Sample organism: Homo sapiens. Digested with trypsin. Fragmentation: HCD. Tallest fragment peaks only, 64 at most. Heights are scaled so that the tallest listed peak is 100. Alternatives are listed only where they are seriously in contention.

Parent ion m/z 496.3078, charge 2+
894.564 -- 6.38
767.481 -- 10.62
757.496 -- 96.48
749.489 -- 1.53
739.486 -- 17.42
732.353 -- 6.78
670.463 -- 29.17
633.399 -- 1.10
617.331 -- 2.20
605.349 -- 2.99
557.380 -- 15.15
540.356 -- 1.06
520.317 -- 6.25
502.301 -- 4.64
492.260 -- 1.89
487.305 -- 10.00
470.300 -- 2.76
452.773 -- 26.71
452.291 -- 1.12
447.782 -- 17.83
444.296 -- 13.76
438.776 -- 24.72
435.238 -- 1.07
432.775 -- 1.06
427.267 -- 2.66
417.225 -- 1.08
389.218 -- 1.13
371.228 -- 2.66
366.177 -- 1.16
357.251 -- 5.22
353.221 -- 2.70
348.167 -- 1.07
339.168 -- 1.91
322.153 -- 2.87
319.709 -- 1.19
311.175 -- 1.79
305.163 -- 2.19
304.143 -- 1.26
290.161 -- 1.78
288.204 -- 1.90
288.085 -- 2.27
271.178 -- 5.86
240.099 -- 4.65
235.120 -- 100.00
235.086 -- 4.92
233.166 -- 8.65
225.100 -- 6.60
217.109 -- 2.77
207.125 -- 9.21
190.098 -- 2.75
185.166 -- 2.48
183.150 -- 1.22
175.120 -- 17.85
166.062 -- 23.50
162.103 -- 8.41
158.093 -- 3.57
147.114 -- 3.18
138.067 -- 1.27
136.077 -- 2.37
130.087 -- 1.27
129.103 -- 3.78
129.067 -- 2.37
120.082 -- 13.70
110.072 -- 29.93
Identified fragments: immonium H = 110.072, y1-NH3 = 158.093, y1 = 175.120, a2 = 207.125, b2-H2O = 217.109, internal-HS = 225.100, b2 = 235.120, y2-NH3 = 271.178, y2 = 288.204, b3-H2O = 304.143, b3 = 322.153, internal-SLIG = 371.228, b4-H2O = 417.225, y4-NH3 = 427.267, b4 = 435.238, y8-H2O^2 = 438.776, y4 = 444.296, y8^2 = 447.782, precursor-H2O^2 = 487.305, y5-NH3 = 540.356, y5 = 557.380, b6 = 605.349, y6 = 670.463, y7-H2O = 739.486, y7 = 757.496, y8 = 894.564
Candidates: {"PHSLIGVIR": "almost certain, 99%"}
Modifications: none
Share of listed intensity explained: 71%
Protein match: Endosomal transmembrane epsin interactor 1 (ENTREP1, Q15884)
Species: Homo sapiens
Observed mass: 990.601 Da
Order taken from the database: none